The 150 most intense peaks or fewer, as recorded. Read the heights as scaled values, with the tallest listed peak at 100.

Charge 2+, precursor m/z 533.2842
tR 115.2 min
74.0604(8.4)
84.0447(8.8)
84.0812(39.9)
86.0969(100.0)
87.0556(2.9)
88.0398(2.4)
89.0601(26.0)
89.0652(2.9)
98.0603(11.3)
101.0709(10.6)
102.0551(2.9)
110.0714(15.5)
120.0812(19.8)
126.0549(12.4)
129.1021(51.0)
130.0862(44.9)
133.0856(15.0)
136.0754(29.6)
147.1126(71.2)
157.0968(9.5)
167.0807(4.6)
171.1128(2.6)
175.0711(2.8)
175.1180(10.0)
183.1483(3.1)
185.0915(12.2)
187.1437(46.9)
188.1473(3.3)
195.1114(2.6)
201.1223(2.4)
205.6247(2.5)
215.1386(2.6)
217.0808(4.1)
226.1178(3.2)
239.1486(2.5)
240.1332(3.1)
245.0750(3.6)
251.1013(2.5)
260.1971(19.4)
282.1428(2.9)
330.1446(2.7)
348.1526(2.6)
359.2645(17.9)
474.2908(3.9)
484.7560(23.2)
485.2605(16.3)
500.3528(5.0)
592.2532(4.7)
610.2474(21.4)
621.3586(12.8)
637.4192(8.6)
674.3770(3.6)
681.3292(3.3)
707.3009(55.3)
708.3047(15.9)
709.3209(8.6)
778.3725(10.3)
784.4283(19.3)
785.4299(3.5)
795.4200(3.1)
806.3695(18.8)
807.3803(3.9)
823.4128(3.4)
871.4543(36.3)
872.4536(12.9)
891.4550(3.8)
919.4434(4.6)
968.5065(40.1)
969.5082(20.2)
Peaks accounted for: 86.0969 (imm(L/I)); 147.1126 (y1); 707.3009 (b6); 129.1021 (y1-H2O); 130.0862 (y1-NH3); 968.5065 (y8); 84.0812 (imm(K-NH3)); 871.4543 (y7); 136.0754 (imm(Y)); 484.7560 (y8(2+)); 610.2474 (int(PSYFD)); 969.5082 (y8 iso1); 120.0812 (imm(F)); 260.1971 (y2); 784.4283 (y6); 806.3695 (b7); 359.2645 (y3); 485.2605 (y8(2+) iso1); 708.3047 (b6 iso1); 872.4536 (y7 iso1); 621.3586 (y5); 185.0915 (int(PS)); 778.3725 (a7); 157.0968 (int(PS-CO)); 709.3209 (int(PSYFDV)); 167.0807 (int(PS-H2O)); 474.2908 (y4); 807.3803 (b7 iso1); 785.4299 (y6 iso1); 282.1428 (b3); 330.1446 (int(PSY-H2O)); 348.1526 (int(PSY)); 195.1114 (b2); 251.1013 (int(SY)); 88.0398 (imm(D))
Matches:
#1 PPSYFDVLK | 99%
PTMs: none
Explained intensity: 75%
Backbone bonds with an ion: 8 of 8
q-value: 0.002
Protein: Arrestin-related trafficking adapter 6 (ALY1, P36117)
Location: 683-691
Measured neutral mass: 1064.554 Da

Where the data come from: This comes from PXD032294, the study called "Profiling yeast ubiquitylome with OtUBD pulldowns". The origin of the sample is Saccharomyces cerevisiae. Experimental condition: material: whole cell lysate, affinity pulldown eluate; medium: YPD; time: mid-exponential phase. Enzyme: trypsin. Acquisition instrument: Q Exactive.